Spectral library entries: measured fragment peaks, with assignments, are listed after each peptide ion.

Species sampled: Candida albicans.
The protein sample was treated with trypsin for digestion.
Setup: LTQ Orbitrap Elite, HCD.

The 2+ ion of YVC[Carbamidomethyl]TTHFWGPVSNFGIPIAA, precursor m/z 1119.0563
101.072 [69]
110.072 [185] = imm(H)
120.082 [193] = imm(F)
129.103 [147]
133.043 [56] = imm(C(cam))
136.076 [268] = imm(Y)
147.114 [72]
159.093 [145] = imm(W)
175.120 [75]
183.150 [999]
185.130 [65]
199.109 [52]
211.145 [740]
215.140 [56]
226.119 [68]
227.104 [98]
235.146 [51] = a2
262.119 [69]
270.109 [54]
274.176 [85] = y3
279.098 [51]
282.184 [255] = internal PIA
310.176 [63]
339.201 [51]
340.189 [58]
345.227 [120]
371.231 [542] = y4
402.239 [68]
526.273 [54]
625.282 [53] = b10++
673.306 [51]
753.357 [47]
762.324 [62] = b6
909.394 [197] = b7
930.499 [130]
1041.063 [60]
1043.578 [71]
1068.483 [72]
1089.543 [47]
1095.484 [154] = b8
1097.454 [59]
1127.546 [48]
1141.534 [59]
1152.500 [101] = b9
1171.654 [59]
1202.618 [52]
1243.597 [47]
1249.571 [59] = b10
1320.610 [49]
1334.694 [133]
1348.616 [60] = b11
1433.680 [48]
1485.745 [50]
1489.662 [46]
1520.770 [109]
1547.729 [51]
1549.668 [47] = b13
1753.769 [82] = b15
1838.848 [91]
1840.860 [83]
1866.835 [115] = b16
1867.881 [183]
1868.839 [132]
2141.359 [47]
Probability: 99%

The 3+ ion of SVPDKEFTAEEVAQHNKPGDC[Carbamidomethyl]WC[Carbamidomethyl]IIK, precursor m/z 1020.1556
110.072 [186] = imm(H)
113.280 [108]
113.289 [222]
113.400 [128]
129.103 [619] = y1-H2O
130.087 [80] = y1-NH3
147.114 [209] = y1
159.114 [907] = a2
175.120 [288]
185.093 [91]
187.108 [212] = b2
213.088 [334]
226.121 [101]
242.188 [81] = y2-H2O
244.131 [131]
260.198 [127] = y2
339.169 [96]
341.184 [432] = internal PDK
357.179 [107]
371.232 [87]
388.260 [80]
452.218 [162]
470.225 [387] = internal PDKE
488.216 [97]
501.319 [86]
533.321 [79] = y4
589.279 [91]
613.296 [94]
617.299 [148] = b11++
640.282 [88]
658.299 [73] = b12-NH3++
718.340 [94]
748.335 [150]
757.363 [173] = b14-H2O++
764.369 [96] = y12++
789.376 [99]
798.876 [77]
862.923 [128]
863.913 [109] = y14++
879.432 [196] = y6
887.431 [124] = b8-NH3
952.459 [155]
958.130 [668] = y24+++
978.483 [88]
997.474 [80]
1001.566 [407]
1002.561 [597]
1022.545 [999]
1023.526 [155]
1070.466 [97]
1070.953 [87]
1078.017 [119] = y18++
1078.504 [123]
1128.532 [187] = y19++
1148.530 [543] = y9
1202.077 [328] = y20++
1266.606 [185] = y21++
1276.632 [128] = y10
1346.622 [159]
1347.097 [75]
1388.674 [102]
1390.666 [124] = y11
1436.683 [234] = y24++
1473.663 [91]
Probability: 99%

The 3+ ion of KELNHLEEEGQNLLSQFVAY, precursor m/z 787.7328
101.072 [199] = imm(Q)
102.056 [59] = imm(E)
110.072 [221] = imm(H)
120.082 [999] = imm(F)
129.103 [125]
130.087 [150]
136.076 [666] = imm(Y)
143.119 [91] = internal VA-CO
147.114 [212]
165.055 [300]
171.114 [118] = internal VA
171.151 [58]
181.098 [80]
182.082 [792] = y1
183.114 [71] = internal LS-H2O
186.088 [74] = internal GQ
187.145 [143]
200.141 [61] = internal LN-CO
201.124 [78] = internal LS
207.114 [77]
216.099 [247] = internal SQ
219.150 [103] = internal FV-CO
226.119 [77]
228.136 [73] = internal LN
244.094 [71]
247.145 [73] = internal FV
253.120 [432] = y2
276.135 [62] = internal QF
282.182 [86]
292.131 [89]
299.173 [61]
317.220 [110]
357.178 [68] = internal ELN
363.168 [95] = internal SQF
407.159 [63]
445.280 [64]
516.318 [169]
615.386 [101]
648.301 [102]
654.317 [146] = b11++
702.830 [79] = b12-NH3++
711.340 [491] = b12++
735.421 [58] = b6
753.885 [112]
759.375 [105] = b13-NH3++
767.883 [452] = b13++
795.371 [173]
816.412 [64]
820.386 [107]
824.425 [199] = b14++
830.477 [148]
858.933 [78] = b15-H2O++
859.431 [94] = b15-NH3++
867.943 [87] = b15++
894.441 [121]
901.517 [129]
922.963 [87] = b16-H2O++
923.466 [108] = b16-NH3++
931.973 [144] = b16++
1005.509 [100] = b17++
1061.526 [59]
1087.579 [173]
1174.615 [239]
1360.704 [113]
Probability: 99%